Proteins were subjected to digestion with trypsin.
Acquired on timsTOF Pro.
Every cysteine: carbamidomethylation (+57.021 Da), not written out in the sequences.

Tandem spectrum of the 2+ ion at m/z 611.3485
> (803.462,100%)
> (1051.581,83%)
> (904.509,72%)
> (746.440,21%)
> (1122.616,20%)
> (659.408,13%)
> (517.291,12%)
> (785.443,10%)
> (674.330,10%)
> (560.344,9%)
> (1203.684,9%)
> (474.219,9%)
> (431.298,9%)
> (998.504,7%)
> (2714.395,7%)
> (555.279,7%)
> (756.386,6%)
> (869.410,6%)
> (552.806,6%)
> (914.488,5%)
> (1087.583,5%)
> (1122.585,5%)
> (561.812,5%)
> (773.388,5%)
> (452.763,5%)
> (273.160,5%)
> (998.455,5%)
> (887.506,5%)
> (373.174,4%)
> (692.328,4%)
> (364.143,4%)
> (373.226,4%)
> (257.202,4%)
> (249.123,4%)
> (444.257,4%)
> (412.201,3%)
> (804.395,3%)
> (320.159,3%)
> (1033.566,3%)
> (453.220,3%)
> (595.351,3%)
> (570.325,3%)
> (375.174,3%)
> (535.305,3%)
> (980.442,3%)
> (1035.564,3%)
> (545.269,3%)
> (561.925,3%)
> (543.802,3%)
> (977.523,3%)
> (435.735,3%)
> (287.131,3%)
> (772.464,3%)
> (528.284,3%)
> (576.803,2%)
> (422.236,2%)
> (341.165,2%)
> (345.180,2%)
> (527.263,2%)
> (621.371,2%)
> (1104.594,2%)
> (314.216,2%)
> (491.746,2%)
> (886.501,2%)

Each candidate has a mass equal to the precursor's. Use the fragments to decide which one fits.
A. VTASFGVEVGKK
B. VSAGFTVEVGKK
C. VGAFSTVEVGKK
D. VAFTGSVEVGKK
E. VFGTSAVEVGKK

D
Ion types: b and y; matched: 5 for A, 6 for B, 5 for C, 10 for D and 5 for E.

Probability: 99%
Peak annotations: internal-FT 249.123, internal-AFT 320.159, internal-GSVE 373.174, y4 431.298, y9^2+ 452.763, y10-H2O^2+ 517.291, b6-H2O 545.269, y11-H2O^2+ 552.806, y5 560.344, y11^2+ 561.812, y6 659.408, y7 746.440, b8-H2O 773.388, y8-H2O 785.443, y8 803.462, y9-H2O 886.501, y9 904.509, y10-H2O 1033.566, y10 1051.581, y11-H2O 1104.594, y11 1122.616